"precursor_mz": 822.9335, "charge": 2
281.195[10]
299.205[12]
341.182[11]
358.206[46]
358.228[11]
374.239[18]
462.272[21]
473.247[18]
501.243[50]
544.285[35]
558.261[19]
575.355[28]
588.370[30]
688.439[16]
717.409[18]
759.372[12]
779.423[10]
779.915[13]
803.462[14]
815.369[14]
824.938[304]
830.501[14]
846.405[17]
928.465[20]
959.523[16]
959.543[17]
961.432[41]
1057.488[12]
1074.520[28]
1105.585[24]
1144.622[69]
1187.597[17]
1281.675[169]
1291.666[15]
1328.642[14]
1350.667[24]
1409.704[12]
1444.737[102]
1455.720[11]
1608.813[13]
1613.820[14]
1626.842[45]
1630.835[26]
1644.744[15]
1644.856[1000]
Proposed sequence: SLYHGQELETLGGLK (99%)
Calculated monoisotopic mass: 1643.8519 Da
Mass error: +0.3 ppm
Share of listed intensity explained: 66%
Bonds covered: 11 of 14
Precursor neutral mass: 1643.852 Da
Peaks accounted for: {"1644.856": "parent", "1281.675": "y12", "1444.737": "y13", "1144.622": "y11", "501.243": "b4", "588.370": "y6", "928.465": "b8", "558.261": "b5", "717.409": "y7", "473.247": "a4", "374.239": "y4", "959.543": "y9", "830.501": "y8", "815.369": "b7", "1328.642": "b12", "299.205": "y3-H2O", "1057.488": "b9", "779.423": "y14++"}

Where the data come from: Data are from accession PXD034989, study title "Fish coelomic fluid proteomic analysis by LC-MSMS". The proteins were cleaved with trypsin. Run on timsTOF Pro.